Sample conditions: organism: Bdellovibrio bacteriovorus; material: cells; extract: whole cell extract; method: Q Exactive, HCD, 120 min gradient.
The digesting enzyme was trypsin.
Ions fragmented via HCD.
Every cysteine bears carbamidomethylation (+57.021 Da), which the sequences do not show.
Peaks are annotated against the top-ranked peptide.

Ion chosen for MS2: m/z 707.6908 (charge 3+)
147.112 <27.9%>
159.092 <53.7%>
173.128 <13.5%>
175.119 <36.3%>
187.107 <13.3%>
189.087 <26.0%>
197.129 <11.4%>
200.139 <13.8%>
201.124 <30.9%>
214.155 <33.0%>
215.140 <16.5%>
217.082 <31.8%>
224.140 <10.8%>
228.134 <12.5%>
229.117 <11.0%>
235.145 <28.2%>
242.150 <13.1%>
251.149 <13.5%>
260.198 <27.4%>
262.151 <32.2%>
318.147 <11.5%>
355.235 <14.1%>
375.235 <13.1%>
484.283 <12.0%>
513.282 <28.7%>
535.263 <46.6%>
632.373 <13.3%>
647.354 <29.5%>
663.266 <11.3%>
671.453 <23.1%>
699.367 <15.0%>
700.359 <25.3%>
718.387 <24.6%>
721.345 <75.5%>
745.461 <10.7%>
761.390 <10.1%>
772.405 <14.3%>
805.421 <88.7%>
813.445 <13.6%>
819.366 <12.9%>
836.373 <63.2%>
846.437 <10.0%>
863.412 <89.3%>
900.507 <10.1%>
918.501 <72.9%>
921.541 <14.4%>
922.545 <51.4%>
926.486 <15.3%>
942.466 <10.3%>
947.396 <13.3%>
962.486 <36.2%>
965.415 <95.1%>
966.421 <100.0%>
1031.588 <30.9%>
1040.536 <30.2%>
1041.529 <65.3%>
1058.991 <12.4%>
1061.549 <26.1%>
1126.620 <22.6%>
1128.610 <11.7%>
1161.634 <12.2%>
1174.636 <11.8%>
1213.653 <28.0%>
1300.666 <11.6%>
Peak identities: 147.112 y1 +K, 260.198 y2 +L, 484.283 y4 +SH, 647.354 y5 +Y, 718.387 y6 +A, 805.421 y7 +S, 918.501 y8 +I, 1031.588 y9 +I, 217.082 b2 +SE, 663.266 b6, 819.366 b8 +VG, 900.507 y8-H2O, 1213.653 y11-H2O, 189.087 a2, 228.134 int VGA, 318.147 int M[+15.9949]AV
Assignment: SEEM[+15.9949]AVVGAAEIISAYSHLK, almost certain, 99%
Molecular formula: C92H149N23O32S; Error: +2.2 ppm; Matched intensity: 26%; Organism: Bdellovibrio bacteriovorus
Further peaks fit a co-eluting peptide: QLLVVPFDEDLK (2+), giving 242.150 b2, 355.235 b3, 863.412 y7, 962.486 y8, 1061.549 y9, 1174.636 y10